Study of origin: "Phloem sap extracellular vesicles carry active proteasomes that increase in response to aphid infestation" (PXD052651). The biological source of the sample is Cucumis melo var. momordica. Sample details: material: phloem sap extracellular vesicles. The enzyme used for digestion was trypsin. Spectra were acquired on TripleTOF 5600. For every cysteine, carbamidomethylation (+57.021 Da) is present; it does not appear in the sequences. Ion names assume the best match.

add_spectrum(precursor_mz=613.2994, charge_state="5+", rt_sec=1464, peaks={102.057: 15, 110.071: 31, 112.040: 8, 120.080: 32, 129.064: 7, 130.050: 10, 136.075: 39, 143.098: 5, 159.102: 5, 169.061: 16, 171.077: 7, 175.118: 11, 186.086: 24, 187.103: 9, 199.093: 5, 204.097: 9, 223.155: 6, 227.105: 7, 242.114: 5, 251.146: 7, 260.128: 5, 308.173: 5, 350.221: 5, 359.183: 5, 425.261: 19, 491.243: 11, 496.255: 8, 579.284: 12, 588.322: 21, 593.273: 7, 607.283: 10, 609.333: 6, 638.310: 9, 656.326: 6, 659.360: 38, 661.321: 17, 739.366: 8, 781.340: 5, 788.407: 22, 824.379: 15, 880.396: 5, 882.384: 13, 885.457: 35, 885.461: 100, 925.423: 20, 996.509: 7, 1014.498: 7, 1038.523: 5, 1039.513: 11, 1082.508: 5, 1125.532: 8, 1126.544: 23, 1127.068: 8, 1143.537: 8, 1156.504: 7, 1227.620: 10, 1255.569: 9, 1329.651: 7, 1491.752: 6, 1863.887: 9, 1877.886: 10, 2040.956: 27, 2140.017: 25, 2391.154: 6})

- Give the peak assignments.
  110.071 -> imm H, 130.050 -> b(1), 136.075 -> imm Y, 169.061 -> b(2)-H2O, 175.118 -> y(1), 186.086 -> internal GQ, 308.173 -> internal AVH, 350.221 -> internal VHI, 425.261 -> y(3), 588.322 -> y(4), 659.360 -> y(5), 788.407 -> y(6), 880.396 -> y(14)-NH3^2, 885.457 -> y(7), 1014.498 -> y(8), 1125.532 -> y(9)-H2O, 1127.068 -> y(18)^2, 1143.537 -> y(9), 1877.886 -> y(15), 2040.956 -> y(16), 2140.017 -> y(17)

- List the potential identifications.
  (+42.01)-SGQSTAVHIVYTERPHNEEPEAYHIR
Match confidence: secure, 99%